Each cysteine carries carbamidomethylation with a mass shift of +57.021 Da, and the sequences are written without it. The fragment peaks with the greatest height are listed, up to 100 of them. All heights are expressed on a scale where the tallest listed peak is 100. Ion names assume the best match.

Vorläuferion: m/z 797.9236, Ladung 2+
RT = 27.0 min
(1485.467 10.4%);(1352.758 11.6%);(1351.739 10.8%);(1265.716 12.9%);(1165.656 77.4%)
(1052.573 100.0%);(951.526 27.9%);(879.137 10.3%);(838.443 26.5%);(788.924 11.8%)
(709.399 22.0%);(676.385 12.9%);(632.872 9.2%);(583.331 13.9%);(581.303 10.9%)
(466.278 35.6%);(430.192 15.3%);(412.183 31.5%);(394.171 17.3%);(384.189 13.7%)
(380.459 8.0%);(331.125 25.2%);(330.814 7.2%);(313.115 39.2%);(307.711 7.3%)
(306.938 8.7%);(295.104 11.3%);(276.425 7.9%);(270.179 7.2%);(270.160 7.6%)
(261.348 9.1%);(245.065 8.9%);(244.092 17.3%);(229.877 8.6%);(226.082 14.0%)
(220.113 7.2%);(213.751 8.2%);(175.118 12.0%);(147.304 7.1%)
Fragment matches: y1 +R = 175.118, y3 +YK = 466.278, y4 +D = 581.303, y5 +K = 709.399, y6 +E = 838.443, y7 +L = 951.526, y8 +T = 1052.573, y9 +I = 1165.656, y9++ = 583.331, y10++ +V = 632.872, y11++ +S = 676.385, b2 +EN = 244.092, b3 +S = 331.125, b4 +V = 430.192, b2-H2O = 226.082, b3-H2O = 313.115, b4-H2O = 412.183, prec-H2O++ = 788.924
Rank 1: ENSVITLEKDYKR [0.99]
PTMs: none; Precursor mass error: -2.2 ppm; Matched intensity: 71%; Bond coverage: 10 of 12; Taxon: Flavobacterium johnsoniae; Residues the ladder does not order: E1-N2, Y11-K12

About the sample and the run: In terms of species, the sample is from Flavobacterium johnsoniae UW101. Recorded for this sample: strain: UW101; extract: SDS-PAGE gel bands, trypsin digest. Enzyme: trypsin. Data were collected on Orbitrap Fusion Lumos.